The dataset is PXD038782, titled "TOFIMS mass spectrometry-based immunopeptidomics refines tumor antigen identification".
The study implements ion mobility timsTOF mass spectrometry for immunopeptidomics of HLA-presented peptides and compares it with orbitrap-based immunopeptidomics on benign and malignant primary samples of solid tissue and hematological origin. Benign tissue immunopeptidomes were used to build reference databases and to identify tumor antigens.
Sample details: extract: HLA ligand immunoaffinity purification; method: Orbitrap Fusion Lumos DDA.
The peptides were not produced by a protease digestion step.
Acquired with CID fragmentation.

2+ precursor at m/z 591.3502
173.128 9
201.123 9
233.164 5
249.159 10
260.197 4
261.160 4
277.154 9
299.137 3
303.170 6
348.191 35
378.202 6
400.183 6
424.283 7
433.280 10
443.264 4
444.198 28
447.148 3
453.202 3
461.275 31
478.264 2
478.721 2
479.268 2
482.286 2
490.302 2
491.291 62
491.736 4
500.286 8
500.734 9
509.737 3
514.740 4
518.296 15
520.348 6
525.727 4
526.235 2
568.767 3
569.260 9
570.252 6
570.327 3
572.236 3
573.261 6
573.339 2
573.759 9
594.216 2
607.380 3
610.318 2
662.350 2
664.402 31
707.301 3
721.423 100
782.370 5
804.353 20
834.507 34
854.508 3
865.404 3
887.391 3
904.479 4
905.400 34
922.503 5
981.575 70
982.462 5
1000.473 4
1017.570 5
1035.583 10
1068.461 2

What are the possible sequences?
SIFIGGSFILK [almost certain, 99%]

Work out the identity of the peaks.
[(260.197, "y2"), (520.348, "y4"), (607.380, "y5"), (664.402, "y6"), (721.423, "y7"), (834.507, "y8"), (981.575, "y9"), (491.291, "y9^2"), (201.123, "b2"), (348.191, "b3"), (461.275, "b4"), (518.296, "b5"), (662.350, "b7"), (922.503, "b9"), (1035.583, "b10"), (482.286, "y9-H2O^2"), (443.264, "b4-H2O"), (500.286, "b5-H2O"), (1017.570, "b10-H2O"), (173.128, "a2"), (433.280, "a4"), (490.302, "a5"), (233.164, "int(IF-CO)"), (261.160, "int(IF)")]

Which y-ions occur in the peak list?
y2, y4, y5, y6, y7, y8 and y9.

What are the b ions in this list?
b2, b3, b4, b5, b7, b9 and b10.